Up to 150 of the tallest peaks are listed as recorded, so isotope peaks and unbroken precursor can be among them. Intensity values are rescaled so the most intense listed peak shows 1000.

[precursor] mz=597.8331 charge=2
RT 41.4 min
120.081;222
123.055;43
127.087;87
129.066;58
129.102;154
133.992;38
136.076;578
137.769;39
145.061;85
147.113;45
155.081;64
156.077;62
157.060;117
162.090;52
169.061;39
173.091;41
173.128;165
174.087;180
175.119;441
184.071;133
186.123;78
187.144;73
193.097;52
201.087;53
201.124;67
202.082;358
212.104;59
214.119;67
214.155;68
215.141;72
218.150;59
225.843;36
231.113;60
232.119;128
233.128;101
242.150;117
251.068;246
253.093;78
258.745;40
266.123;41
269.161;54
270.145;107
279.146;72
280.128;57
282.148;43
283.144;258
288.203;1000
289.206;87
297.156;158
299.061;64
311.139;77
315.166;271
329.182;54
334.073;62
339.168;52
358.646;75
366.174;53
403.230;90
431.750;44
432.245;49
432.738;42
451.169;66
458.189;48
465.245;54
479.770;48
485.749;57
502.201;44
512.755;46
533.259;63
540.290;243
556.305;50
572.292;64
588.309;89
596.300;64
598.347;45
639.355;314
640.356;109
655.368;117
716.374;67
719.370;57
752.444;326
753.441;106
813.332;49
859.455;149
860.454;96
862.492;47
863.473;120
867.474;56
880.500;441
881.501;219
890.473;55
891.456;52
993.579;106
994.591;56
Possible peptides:
- NSIQIVHDIR (99%)
Mods: none; Matched intensity: 53%; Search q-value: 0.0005; From protein: Oxidoreductase (GCM10007049_33900, A0A918QB64); Measured neutral mass: 1193.652 Da; Order not fixed by the main ion series: N1-S2
Labelled peaks: y2 (288.20) | y1 (175.12) | y7 (880.50) | b2 (202.08) | y6 (752.44) | y5 (639.36) | b3 (315.17) | y4 (540.29) | y7 isotope (881.50) | a2 (174.09) | int(SI-CO) (173.13) | b3-H2O (297.16) | b2-H2O (184.07) | y7-NH3 (863.47) | int(IQ) (242.15) | b6 (655.37) | y5 isotope (640.36) | y6 isotope (753.44) | y8 (993.58) | y3 (403.23) | y2 isotope (289.21) | int(HD) (253.09) | int(IQ-CO) (214.16) | int(SI) (201.12) | y8 isotope (994.59) | int(SIQ) (329.18) | int(IVHD) (465.25) | int(HDI) (366.17) | b5 (556.31) | y7-NH3++ (432.25) | y7-H2O (862.49) | y7-H2O++ (431.75)

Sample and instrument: Protease for the digest: trypsin.